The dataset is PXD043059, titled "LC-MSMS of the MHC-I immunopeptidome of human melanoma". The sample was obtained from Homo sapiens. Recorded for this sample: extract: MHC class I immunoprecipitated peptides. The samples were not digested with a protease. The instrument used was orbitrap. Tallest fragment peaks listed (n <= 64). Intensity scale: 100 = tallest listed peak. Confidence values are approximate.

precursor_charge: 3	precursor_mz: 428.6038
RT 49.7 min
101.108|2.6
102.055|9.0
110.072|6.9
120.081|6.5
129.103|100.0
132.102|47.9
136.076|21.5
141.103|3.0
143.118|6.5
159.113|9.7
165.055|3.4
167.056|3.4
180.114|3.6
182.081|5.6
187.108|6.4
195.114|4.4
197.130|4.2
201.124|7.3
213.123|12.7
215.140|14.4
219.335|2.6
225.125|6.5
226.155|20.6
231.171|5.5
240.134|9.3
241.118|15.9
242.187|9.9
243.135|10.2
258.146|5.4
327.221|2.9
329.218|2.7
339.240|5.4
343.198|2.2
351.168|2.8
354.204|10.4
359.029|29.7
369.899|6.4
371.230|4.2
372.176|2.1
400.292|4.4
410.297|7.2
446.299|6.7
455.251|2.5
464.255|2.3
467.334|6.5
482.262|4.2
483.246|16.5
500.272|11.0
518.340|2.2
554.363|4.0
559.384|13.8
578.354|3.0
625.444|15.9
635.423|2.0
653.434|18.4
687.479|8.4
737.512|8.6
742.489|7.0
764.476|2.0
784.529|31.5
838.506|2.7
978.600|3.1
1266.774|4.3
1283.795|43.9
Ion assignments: 132.102 -> y1, 231.171 -> y2, 446.299 -> y4, 559.384 -> y5, 687.479 -> y6, 784.529 -> y7, 578.354 -> y10^2, 258.146 -> b2, 371.230 -> b3, 500.272 -> b4, 838.506 -> b7, 215.140 -> y4-NH3^2, 240.134 -> b2-H2O, 241.118 -> b2-NH3, 354.204 -> b3-NH3, 482.262 -> b4-H2O, 483.246 -> b4-NH3, 101.108 -> a1, 1283.795 -> precursor, 329.218 -> internal LKS, 339.240 -> internal PKL, 372.176 -> internal ELE, 467.334 -> internal PKLK, 653.434 -> internal PKLKSV, 102.055 -> immonium E
What it could be:
1. KELEPKLKSVL (prob. 99%)
Error: +2.7 ppm; Matched intensity: 45%; Backbone bonds with an ion: 9 of 10; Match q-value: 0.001; Measured neutral mass: 1282.790 Da